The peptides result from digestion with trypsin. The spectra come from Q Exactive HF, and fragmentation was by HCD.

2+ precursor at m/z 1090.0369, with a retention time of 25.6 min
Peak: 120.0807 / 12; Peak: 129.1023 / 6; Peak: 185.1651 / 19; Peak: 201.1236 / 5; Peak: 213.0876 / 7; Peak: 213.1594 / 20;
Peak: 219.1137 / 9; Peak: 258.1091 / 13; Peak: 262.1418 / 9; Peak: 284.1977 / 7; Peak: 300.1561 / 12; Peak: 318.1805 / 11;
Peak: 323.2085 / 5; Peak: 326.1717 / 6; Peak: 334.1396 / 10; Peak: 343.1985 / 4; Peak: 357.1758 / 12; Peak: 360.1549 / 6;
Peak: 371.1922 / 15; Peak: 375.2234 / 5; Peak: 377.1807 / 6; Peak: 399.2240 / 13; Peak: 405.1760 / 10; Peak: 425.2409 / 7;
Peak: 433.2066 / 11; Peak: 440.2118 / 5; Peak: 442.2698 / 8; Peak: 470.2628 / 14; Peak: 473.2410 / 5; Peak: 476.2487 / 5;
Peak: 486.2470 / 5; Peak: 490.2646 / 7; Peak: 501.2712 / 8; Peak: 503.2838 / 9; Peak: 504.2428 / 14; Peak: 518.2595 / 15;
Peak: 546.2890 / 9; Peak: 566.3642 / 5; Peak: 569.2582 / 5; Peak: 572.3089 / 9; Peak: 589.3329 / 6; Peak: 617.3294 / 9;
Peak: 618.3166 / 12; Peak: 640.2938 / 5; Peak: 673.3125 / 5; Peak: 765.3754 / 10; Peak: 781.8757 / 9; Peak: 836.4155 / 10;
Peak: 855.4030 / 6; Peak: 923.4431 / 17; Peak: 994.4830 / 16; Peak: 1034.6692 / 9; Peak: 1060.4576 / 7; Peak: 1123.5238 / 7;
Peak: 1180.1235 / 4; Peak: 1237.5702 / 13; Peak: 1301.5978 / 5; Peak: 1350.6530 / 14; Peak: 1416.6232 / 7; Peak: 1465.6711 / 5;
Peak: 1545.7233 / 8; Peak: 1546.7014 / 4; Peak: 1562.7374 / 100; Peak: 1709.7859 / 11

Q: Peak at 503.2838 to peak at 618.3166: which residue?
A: The two peaks differ by 115.0328; this matches aspartate (D), residue mass 115.0269.

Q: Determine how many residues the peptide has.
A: 20 amino acid residues.

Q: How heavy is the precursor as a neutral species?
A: 2178.059 Da, calculated as (m/z − 1.00728) × 2.

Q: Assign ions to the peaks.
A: immonium F (120.0807) | y1-H2O (129.1023) | a2 (185.1651) | int. PD (213.0876) | b2 (213.1594) | int. AF (219.1137) | int. ADA (258.1091) | y2 (262.1418) | b3 (284.1977) | int. LAD (300.1561) | int. PDL (326.1717) | int. DAF (334.1396) | int. LNE (357.1758) | int. FPD (360.1549) | int. LADA (371.1922) | y3 (375.2234) | int. ASAF (377.1807) | b4 (399.2240) | int. ADAF (405.1760) | int. PDLN (440.2118) | b5 (470.2628) | int. FPDL (473.2410) | y4-NH3 (486.2470) | y4 (503.2838) | int. FDQI (504.2428) | int. PDLNE (569.2582) | a6 (589.3329) | b6 (617.3294) | y5 (618.3166) | int. PDLNEA (640.2938) | y6 (765.3754) | y14^2+ (781.8757) | y7 (836.4155) | y15^2+ (855.4030) | y8 (923.4431) | y9 (994.4830) | y10 (1123.5238) | y11 (1237.5702) | y12 (1350.6530) | y13 (1465.6711) | y14-NH3 (1545.7233) | y14 (1562.7374) | y15 (1709.7859)

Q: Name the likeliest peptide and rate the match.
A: VLADAFPDLNEASAFDQIDK (almost certain)

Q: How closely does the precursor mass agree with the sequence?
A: With a calculated m/z of 1090.0313, the error comes to +5.1 ppm.